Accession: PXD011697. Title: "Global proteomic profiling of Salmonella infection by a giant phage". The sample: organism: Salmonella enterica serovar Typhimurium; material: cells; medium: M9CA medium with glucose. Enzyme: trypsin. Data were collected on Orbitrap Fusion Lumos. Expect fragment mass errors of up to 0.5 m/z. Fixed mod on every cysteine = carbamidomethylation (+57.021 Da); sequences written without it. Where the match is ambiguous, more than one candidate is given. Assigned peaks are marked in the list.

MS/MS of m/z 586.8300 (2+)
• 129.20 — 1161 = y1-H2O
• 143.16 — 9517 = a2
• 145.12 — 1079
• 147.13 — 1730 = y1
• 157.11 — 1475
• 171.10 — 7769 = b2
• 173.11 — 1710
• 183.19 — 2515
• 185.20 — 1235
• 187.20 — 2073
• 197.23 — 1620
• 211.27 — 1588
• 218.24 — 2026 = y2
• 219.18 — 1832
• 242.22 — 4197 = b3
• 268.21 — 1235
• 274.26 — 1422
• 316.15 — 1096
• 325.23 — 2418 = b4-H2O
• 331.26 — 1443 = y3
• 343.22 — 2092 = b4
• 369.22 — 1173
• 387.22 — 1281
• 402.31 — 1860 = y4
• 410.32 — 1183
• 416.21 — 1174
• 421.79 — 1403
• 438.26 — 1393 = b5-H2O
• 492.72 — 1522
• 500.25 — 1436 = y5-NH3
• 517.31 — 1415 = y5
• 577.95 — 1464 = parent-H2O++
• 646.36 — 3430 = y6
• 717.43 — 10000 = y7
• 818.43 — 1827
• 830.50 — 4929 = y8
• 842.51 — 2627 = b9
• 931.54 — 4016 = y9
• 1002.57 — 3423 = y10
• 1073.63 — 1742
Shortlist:
- GLATLAEDALAK: 99%
Modifications: none | Monoisotopic mass: 1171.6449 Da | Precursor error: +0.5 ppm | Intensity explained: 69% | Bonds covered: 10 of 11 | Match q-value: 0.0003 | Precursor neutral mass: 1171.645 Da